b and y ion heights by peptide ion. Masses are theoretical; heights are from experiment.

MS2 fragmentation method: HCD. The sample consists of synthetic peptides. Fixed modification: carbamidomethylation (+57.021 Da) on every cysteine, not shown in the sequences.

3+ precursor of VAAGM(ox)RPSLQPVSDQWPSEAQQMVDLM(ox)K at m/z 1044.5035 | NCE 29
m/z 1392.650, y 100, ann y12
m/z 1027.535, y 90, ann b10
m/z 696.828, y 49, ann y12^2+
m/z 870.430, y 33, ann b16^2+
m/z 522.259, y 29, ann y4
m/z 777.391, y 25, ann b15^2+
m/z 1739.853, y 18, ann b16
m/z 789.868, y 17, ann y13^2+
m/z 1079.522, y 16, ann y9
m/z 562.798, y 15, ann b11^2+
m/z 1223.656, y 14, ann b12
m/z 294.148, y 14, ann y2
m/z 1553.774, y 13, ann b15
m/z 752.368, y 13, ann y6
m/z 899.477, y 13, ann b9
m/z 1425.715, y 13, ann b14
m/z 514.271, y 13, ann b10^2+
m/z 621.328, y 11, ann y5
m/z 1295.597, y 11, ann y11
m/z 612.332, y 10, ann b12^2+
m/z 407.232, y 10, ann y3
m/z 1008.485, y 10, ann y8
m/z 880.427, y 9, ann y7
m/z 1578.729, y 7, ann y13
m/z 918.957, y 7, ann b17^2+
m/z 171.113, y 7, ann b2
m/z 602.308, y 6, ann b6
m/z 147.113, y 6, ann y1
m/z 786.393, y 6, ann b8
m/z 1310.688, y 6, ann b13
m/z 1208.565, y 5, ann y10
m/z 1052.988, y 5, ann y18^2+
m/z 655.848, y 4, ann b13^2+
m/z 242.150, y 4, ann b3

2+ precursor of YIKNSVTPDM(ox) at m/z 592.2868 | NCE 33
m/z 378.133, y 100, ann y3
m/z 166.053, y 32, ann y1
m/z 281.080, y 27, ann y2
m/z 479.181, y 20, ann y4
m/z 907.419, y 10, ann y8
m/z 806.441, y 7, ann b7
m/z 277.155, y 5, ann b2
m/z 705.393, y 5, ann b6
m/z 519.293, y 4, ann b4
m/z 606.325, y 3, ann b5
m/z 1018.520, y 2, ann b9
m/z 405.250, y 1, ann b3
m/z 1020.503, y 1, ann y9
m/z 403.724, y 1, ann b7^2+
m/z 452.250, y 1, ann b8^2+
m/z 509.764, y 1, ann b9^2+
m/z 903.493, y 1, ann b8
m/z 665.281, y 1, ann y6
m/z 779.324, y 1, ann y7

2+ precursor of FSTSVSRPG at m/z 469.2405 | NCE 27
m/z 703.373, y 100, ann y7
m/z 602.326, y 84, ann y6
m/z 416.225, y 55, ann y4
m/z 790.405, y 52, ann y8
m/z 515.294, y 46, ann y5
m/z 235.108, y 27, ann b2
m/z 173.092, y 9, ann y2
m/z 352.190, y 8, ann y7^2+
m/z 765.389, y 8, ann b7
m/z 329.193, y 5, ann y3
m/z 301.666, y 5, ann y6^2+
m/z 258.150, y 2, ann y5^2+
m/z 423.187, y 2, ann b4
m/z 336.155, y 1, ann b3
m/z 395.706, y 1, ann y8^2+

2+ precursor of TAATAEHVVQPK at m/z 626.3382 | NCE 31
m/z 244.166, y 100, ann y2
m/z 1008.511, y 54, ann b10
m/z 540.296, y 46, ann y10^2+
m/z 173.092, y 44, ann b2
m/z 781.384, y 21, ann b8
m/z 504.777, y 21, ann y9^2+
m/z 907.500, y 20, ann y8
m/z 244.129, y 20, ann b3
m/z 682.315, y 19, ann b7
m/z 880.452, y 18, ann b9
m/z 707.420, y 18, ann y6
m/z 147.113, y 17, ann y1
m/z 575.814, y 17, ann y11^2+
m/z 836.462, y 16, ann y7
m/z 1079.584, y 16, ann y10
m/z 570.361, y 11, ann y5
m/z 471.293, y 8, ann y4